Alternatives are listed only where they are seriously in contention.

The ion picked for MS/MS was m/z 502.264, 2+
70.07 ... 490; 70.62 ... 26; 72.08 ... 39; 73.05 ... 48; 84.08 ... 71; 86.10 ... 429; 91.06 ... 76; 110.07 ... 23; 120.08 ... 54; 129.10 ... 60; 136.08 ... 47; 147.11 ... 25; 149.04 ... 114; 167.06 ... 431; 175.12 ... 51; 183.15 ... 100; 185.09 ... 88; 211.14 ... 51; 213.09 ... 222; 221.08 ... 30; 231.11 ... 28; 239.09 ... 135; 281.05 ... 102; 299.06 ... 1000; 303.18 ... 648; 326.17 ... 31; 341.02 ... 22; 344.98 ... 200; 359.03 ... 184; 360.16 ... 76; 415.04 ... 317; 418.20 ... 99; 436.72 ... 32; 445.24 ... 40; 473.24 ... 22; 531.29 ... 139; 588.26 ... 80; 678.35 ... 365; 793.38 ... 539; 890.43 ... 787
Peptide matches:
#1 LPDFIDQR - firm, 99%
PTMs: none; Explained intensity: 59%; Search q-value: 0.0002; Order not fixed by the main ion series: none
Peak assignments:
imm(P): 70.07
imm(L/I): 86.10
imm(F): 120.08
y1: 175.12
a2: 183.15
internal PD-CO: 185.09
b2: 211.14
internal PD: 213.09
y2: 303.18
b3: 326.17
internal PDF: 360.16
y3: 418.20
y7-H2O++: 436.72
a4: 445.24
b4: 473.24
y4: 531.29
internal PDFID: 588.26
y5: 678.35
y6: 793.38
y7: 890.43

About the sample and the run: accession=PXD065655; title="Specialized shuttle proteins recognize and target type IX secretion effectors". Sample organism: Flavobacterium johnsoniae. Proteolysis was carried out with trypsin. Which instrument? Q Exactive Plus. Fragment m/z values are singly charged equivalents where a charge could be assigned, and as recorded otherwise.